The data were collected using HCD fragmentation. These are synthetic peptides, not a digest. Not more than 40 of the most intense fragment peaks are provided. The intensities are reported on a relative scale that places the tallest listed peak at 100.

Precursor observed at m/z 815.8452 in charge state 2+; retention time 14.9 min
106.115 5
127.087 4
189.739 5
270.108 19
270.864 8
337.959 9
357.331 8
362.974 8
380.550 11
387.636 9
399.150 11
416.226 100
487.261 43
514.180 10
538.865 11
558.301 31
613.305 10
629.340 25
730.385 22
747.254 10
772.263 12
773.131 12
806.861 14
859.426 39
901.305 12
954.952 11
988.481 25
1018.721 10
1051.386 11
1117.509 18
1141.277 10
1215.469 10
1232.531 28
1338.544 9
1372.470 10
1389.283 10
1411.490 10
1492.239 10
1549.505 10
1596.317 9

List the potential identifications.
GPDEDEEETAAAPGSR (0.99)

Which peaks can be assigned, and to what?
416.226 y4 | 487.261 y5 | 859.426 y9 | 558.301 y6 | 1232.531 y12 | 988.481 y10 | 629.340 y7 | 730.385 y8 | 270.108 b3 | 1117.509 y11 | 772.263 b7 | 901.305 b8 | 399.150 b4 | 514.180 b5 | 1215.469 b12 | 127.087 a2

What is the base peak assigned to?
The peak at m/z 416.226 is assigned to y4, which represents the last 4 residues (PGSR), charge 1+.